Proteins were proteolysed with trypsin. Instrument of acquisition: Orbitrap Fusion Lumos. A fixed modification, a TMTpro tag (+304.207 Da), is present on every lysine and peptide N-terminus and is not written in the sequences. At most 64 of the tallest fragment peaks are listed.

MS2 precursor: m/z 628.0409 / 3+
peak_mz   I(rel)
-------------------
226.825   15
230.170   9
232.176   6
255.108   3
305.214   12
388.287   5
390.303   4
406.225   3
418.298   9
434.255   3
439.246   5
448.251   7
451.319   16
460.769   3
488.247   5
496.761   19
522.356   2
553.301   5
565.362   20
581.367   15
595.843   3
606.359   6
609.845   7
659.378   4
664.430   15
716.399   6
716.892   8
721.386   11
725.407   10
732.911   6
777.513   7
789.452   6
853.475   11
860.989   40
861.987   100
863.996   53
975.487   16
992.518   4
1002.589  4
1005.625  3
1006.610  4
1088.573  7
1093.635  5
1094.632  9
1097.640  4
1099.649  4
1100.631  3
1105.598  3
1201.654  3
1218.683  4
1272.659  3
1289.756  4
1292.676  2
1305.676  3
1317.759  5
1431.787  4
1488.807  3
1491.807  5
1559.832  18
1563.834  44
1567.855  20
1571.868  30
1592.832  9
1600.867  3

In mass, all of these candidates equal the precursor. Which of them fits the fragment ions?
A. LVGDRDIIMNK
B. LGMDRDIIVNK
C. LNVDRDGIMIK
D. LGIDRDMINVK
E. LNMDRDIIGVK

Answer: B
Compare the matched b and y ions: 8 for A, 21 for B, 5 for C, 11 for D and 5 for E.

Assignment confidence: secure
Fragment matches:
305.214 whole tag
390.303 a1
418.298 b1
439.246 b5++
451.319 y1
488.247 b6-NH3++
496.761 b6++
553.301 b7++
565.362 y2
581.367 y7++
606.359 b3
609.845 b8++
659.378 b9++
664.430 y3
716.399 b10++
721.386 b4
732.911 y10++
777.513 y4
975.487 b6-NH3
992.518 b6
1005.625 y6
1088.573 b7-NH3
1105.598 b7
1201.654 b8-NH3
1218.683 b8
1289.756 a9
1317.759 b9
1431.787 b10